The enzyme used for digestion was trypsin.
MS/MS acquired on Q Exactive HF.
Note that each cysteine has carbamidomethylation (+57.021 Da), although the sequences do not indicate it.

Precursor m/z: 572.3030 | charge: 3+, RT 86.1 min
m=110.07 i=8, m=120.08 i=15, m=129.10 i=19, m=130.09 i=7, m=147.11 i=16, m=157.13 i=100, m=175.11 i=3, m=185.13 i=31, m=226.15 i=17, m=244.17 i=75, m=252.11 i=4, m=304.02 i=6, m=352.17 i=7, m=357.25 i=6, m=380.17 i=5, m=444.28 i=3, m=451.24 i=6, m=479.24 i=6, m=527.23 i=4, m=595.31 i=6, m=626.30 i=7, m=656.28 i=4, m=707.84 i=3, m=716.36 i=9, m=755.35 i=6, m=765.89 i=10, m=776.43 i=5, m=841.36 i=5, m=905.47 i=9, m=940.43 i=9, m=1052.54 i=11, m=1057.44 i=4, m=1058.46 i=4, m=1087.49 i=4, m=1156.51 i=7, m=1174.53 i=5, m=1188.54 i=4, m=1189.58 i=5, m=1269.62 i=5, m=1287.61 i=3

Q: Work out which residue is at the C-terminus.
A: Lysine (K).

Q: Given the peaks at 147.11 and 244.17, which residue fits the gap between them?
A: A gap of 97.06 fits proline (P), residue mass 97.05.

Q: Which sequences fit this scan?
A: AIVGANHFEGQFSLPK 99%

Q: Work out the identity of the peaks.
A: 157.13 = a2 | 244.17 = y2 | 185.13 = b2 | 129.10 = y1-18 | 226.15 = y2-18 | 147.11 = y1 | 120.08 = F immonium | 1052.54 = y9 | 765.89 = y14^2+ | 905.47 = y8 | 716.36 = y13^2+ | 110.07 = H immonium | 130.09 = y1-17 | 595.31 = y10^2+ | 357.25 = y3 | 776.43 = y7 | 380.17 = int GANH | 252.11 = int NH | 707.84 = y13-17^2+ | 444.28 = y4